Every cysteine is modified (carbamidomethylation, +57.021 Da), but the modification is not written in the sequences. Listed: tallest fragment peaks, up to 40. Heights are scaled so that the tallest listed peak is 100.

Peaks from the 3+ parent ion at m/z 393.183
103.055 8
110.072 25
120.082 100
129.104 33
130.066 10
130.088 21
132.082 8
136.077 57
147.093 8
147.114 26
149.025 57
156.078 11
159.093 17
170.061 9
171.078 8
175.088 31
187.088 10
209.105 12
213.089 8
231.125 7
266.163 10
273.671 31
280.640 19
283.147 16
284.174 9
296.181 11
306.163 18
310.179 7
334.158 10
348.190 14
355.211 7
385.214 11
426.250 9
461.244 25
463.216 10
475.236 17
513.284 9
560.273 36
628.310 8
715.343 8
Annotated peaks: immonium F at 120.082, y1-H2O at 129.104, y1 at 147.114, immonium H at 110.072, y1-NH3 at 130.088, a2 at 306.163, immonium W at 159.093, y2-H2O at 266.163, b2 at 334.158, y4 at 426.250, y2 at 284.174, y5 at 513.284, y6 at 628.310, y7 at 715.343, y3 at 355.211
Candidates, best first:
1) FWESN(deam)SAAHK - 99%
Elemental formula: C53H72N14O17; Theoretical neutral mass: 1176.5200 Da; Matched intensity: 41%; Protein's organism: Homo sapiens; Neutral mass: 1176.527 Da; Residues whose order the peaks leave open: F1-W2

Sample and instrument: Taxon: Homo sapiens. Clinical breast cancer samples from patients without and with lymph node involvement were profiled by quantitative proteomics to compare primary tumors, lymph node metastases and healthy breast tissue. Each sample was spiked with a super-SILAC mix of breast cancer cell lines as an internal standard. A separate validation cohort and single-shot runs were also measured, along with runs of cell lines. Protease used: trypsin. The spectra were recorded with HCD fragmentation.